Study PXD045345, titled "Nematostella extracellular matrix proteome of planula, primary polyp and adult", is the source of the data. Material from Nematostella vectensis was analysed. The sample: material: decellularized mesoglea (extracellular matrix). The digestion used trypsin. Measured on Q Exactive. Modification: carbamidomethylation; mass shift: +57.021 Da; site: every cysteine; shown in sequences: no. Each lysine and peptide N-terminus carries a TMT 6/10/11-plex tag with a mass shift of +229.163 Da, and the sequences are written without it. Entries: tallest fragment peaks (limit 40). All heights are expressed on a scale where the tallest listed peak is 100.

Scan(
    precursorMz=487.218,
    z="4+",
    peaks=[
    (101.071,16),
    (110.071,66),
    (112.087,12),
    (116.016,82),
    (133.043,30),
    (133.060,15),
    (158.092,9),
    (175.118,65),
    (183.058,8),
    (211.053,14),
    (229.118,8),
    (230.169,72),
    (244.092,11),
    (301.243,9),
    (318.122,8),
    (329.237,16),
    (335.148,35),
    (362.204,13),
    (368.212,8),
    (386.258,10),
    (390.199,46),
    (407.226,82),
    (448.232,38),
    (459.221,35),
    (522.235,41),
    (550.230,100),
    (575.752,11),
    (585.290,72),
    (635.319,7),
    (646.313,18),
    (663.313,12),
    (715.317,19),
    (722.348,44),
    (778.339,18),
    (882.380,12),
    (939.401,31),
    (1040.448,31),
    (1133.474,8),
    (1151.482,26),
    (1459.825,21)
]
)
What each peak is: 175.12 -> y1; 335.15 -> y2; 448.23 -> y3; 585.29 -> y4; 722.35 -> y5; 882.38 -> y6; 939.40 -> y7; 1040.45 -> y8; 390.20 -> b1; 550.23 -> b2; 663.31 -> b3; 778.34 -> b4; 158.09 -> y1-NH3; 318.12 -> y2-NH3; 1151.48 -> y9-NH3; 575.75 -> y9-H2O++; 362.20 -> a1; 522.24 -> a2; 635.32 -> a3; 229.12 -> int LD; 244.09 -> int DQ; 101.07 -> imm. Q; 110.07 -> imm. H; 112.09 -> imm. R-NH3; 133.04 -> imm. C(cam); 230.17 -> intact tag
Assignment: CCLDQTGCHHICR 99%
PTMs: only the fixed ones | Chemical formula: C73[13C]4H125N26[15N]O24S4 | Calculated mass: 1944.8378 Da | Bonds covered: 12 of 12 | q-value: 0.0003 | Observed mass: 1944.843 Da | Order not fixed by the main ion series: none